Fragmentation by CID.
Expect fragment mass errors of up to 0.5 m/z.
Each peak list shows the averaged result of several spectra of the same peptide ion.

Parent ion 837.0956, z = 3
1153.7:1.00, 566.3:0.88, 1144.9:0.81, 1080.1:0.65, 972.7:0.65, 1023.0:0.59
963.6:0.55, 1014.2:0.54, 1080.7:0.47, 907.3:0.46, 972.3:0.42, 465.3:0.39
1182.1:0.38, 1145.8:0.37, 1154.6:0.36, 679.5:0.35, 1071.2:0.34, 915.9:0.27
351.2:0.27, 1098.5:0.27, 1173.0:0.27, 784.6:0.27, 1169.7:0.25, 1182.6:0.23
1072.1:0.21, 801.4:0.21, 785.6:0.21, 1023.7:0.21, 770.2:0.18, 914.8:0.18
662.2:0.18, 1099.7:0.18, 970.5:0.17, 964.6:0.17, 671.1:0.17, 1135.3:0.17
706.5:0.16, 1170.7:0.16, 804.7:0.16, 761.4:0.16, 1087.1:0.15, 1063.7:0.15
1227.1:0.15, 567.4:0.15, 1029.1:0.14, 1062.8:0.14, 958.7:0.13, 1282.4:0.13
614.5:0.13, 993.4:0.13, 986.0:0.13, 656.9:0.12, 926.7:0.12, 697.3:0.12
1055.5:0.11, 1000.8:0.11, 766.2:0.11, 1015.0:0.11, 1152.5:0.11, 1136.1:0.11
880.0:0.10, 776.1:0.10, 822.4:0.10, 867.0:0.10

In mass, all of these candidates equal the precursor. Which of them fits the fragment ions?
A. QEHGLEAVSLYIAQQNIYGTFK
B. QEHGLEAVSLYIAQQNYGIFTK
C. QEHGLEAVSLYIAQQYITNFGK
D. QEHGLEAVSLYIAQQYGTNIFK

The peptide is QEHGLEAVSLYIAQQYITNFGK (C). Count the b and y ions that match: 11 for A, 11 for B, 20 for C and 13 for D.

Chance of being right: 0.99
Peak identities:
351.2 y3
465.3 y4
566.3 y5
567.4 y5 M+1
614.5 b11++
671.1 b12++
679.5 y6
706.5 b13++
915.9 b16++
963.6 b17-H2O++
970.5 y8
972.7 b17++
1014.2 b18-H2O++
1023.0 b18++
1071.2 b19-H2O++
1080.1 b19++
1098.5 y9
1099.7 y9 M+1
1152.5 y10-NH3
1153.7 b20++
1169.7 y10
1170.7 y10 M+1
1182.1 b21++